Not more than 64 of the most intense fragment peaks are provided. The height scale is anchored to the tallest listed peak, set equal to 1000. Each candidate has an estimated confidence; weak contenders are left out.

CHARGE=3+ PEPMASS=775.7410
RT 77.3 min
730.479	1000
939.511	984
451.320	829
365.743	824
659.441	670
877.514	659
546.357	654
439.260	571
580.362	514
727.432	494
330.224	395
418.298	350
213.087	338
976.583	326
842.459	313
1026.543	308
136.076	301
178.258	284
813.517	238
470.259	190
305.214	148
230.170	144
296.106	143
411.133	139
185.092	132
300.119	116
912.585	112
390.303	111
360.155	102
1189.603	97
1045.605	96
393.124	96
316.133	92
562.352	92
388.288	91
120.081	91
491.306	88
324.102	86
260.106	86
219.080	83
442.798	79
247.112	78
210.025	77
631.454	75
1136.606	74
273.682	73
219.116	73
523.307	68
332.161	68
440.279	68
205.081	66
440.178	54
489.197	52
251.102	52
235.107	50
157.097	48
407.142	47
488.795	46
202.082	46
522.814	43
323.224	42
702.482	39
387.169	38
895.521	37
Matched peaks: {"imm(F)": 120.081, "imm(Y)": 136.076, "internal SP-CO": 157.097, "internal SP": 185.092, "internal PD": 213.087, "internal AM(+15.99)": 219.080, "internal M(+15.99)V-CO": 219.116, "internal M(+15.99)V": 247.112, "internal YS": 251.102, "internal VC(+57.02)": 260.106, "internal C(+57.02)Y-CO": 296.106, "internal SPD": 300.119, "tag ion": 305.214, "internal C(+57.02)Y": 324.102, "internal LAM(+15.99)": 332.161, "internal PDF": 360.155, "a1": 390.303, "internal C(+57.02)YS-H2O": 393.124, "internal M(+15.99)VC(+57.02)": 407.142, "internal C(+57.02)YS": 411.133, "b1": 418.298, "y1": 451.320, "y5++": 470.259, "internal PDFE": 489.197, "b2": 546.357, "y2-H2O": 562.352, "y2": 580.362, "b3": 659.441, "a4": 702.482, "y3": 727.432, "b4": 730.479, "b5-CH4SO": 813.517, "y4": 842.459, "b5": 877.514, "b6-CH4SO": 912.585, "y5": 939.511, "b6": 976.583, "y6": 1026.543, "b7": 1136.606, "y7": 1189.603}
Putative IDs:
  (+304.21)-IQLAM(+15.99)VC(+57.02)YSPDFEK(+304.21)	0.99
Mods: a TMTpro tag on the N-terminus, oxidation on M5, carbamidomethylation on C7 and a TMTpro tag on K14
Precursor mass error: -1.3 ppm
Bonds covered: 13 of 13
Source protein: Glutathione S-transferase Mu 2 (Gstm2, P15626)
Organism: Mus musculus
Measured neutral mass: 2324.201 Da
Order not fixed by the main ion series: none

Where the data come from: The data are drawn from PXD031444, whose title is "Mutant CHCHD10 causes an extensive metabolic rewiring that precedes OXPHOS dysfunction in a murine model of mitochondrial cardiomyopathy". Sample from Mus musculus. Experimental condition: material: heart. Proteins were proteolysed with trypsin. Instrument = Orbitrap Fusion Lumos; fragmentation = HCD.